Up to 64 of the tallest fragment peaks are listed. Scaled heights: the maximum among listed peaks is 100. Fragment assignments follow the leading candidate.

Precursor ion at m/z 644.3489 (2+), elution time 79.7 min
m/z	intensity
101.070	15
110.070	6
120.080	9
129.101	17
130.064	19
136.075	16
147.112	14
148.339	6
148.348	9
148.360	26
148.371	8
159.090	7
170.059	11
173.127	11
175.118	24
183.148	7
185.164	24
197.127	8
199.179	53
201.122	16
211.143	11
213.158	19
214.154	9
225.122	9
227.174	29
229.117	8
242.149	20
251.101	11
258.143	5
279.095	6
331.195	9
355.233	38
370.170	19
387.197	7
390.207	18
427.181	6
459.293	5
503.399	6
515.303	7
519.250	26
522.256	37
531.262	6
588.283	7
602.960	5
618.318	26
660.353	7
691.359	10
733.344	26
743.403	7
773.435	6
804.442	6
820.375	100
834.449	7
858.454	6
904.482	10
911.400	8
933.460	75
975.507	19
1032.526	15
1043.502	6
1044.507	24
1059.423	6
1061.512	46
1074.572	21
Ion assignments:
| m/z | ion |
|---|---|
| 101.070 | Q immonium |
| 173.127 | internal-LS-CO |
| 175.118 | y1 |
| 199.179 | a2 |
| 201.122 | internal-LS |
| 214.154 | internal-LQ-CO |
| 227.174 | b2 |
| 229.117 | internal-VE |
| 242.149 | internal-LQ |
| 355.233 | b3 |
| 390.207 | y3 |
| 519.250 | y4 |
| 522.256 | y9-H2O²⁺ |
| 531.262 | y9²⁺ |
| 618.318 | y5 |
| 733.344 | y6 |
| 820.375 | y7 |
| 933.460 | y8 |
| 1043.502 | y9-H2O |
| 1061.512 | y9 |
Sequences that fit:
1) LLQLSDVESQR (very strong, 99%)
Formula: C54H94N16O20 | Monoisotopic mass: 1286.6830 Da | Mass error: +0.2 ppm | Explained intensity: 56% | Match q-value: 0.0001

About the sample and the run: Conditions of this sample: organism: Saccharomyces cerevisiae. Peptides were generated by digestion with trypsin. Which fragmentation method? HCD.